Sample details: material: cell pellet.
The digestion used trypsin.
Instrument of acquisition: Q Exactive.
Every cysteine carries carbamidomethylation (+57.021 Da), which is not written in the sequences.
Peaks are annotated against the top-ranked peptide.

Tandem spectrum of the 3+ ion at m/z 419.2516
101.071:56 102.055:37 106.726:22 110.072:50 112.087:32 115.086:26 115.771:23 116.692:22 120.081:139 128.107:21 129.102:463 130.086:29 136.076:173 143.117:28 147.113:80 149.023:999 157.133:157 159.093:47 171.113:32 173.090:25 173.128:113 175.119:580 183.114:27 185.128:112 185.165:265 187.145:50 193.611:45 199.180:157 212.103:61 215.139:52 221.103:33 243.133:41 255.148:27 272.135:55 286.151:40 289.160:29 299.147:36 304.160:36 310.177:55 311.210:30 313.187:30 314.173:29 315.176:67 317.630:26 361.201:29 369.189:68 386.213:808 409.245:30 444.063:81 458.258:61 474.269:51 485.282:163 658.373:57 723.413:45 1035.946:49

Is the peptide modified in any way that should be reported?
Nope.

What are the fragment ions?
175.119 y1 +R, 289.160 y2 +N, 386.213 y3 +P, 193.611 y3²⁺, 485.282 y4 +V, 658.373 b6, 272.135 y2-NH3, 369.189 y3-NH3, 183.114 b2-H2O, 311.210 b3-H2O, 173.128 a2, 458.258 internal KIES, 102.055 immonium E, 112.087 immonium R-NH3

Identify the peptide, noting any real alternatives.
1. SLKIESIVPNR | 99%